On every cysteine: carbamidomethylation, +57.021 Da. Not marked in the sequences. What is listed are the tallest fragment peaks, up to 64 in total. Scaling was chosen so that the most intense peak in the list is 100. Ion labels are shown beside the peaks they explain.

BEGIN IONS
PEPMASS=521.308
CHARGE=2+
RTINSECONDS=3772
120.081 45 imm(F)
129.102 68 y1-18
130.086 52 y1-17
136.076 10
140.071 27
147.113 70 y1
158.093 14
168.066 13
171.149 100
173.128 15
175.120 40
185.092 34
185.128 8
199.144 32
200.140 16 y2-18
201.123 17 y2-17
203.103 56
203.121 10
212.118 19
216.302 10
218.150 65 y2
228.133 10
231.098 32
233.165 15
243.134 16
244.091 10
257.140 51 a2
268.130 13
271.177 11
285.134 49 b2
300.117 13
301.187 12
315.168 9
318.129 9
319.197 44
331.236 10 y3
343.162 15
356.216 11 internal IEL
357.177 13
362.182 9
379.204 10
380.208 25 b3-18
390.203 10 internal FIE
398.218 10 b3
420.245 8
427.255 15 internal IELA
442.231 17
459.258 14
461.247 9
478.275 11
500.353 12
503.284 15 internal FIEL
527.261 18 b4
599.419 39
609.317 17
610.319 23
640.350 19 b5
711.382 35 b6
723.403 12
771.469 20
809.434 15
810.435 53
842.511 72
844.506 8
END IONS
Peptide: HFIELALAK
Reliability: 0.99
Close rivals: -
Mods: none
Formula: C50H80N12O12
Calculated mass: 1040.6019 Da
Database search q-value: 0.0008
Order not fixed by the main ion series: H1-F2
Looks chimeric with: TESIMVGFR (2+, m/z 520.27): y1 175.120, b2 231.098, b3 318.129, y4 478.275, y5 609.317, y7 809.434

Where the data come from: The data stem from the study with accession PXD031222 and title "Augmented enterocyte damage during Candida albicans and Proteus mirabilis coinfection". The study's record names Candida albicans and Proteus mirabilis HI4320. Experimental condition: strain: HI4320; medium: KBM cell culture medium; treatment: none (unconditioned medium); time: 5 h. Proteins were digested with trypsin. Mass spectrometer: Q Exactive HF.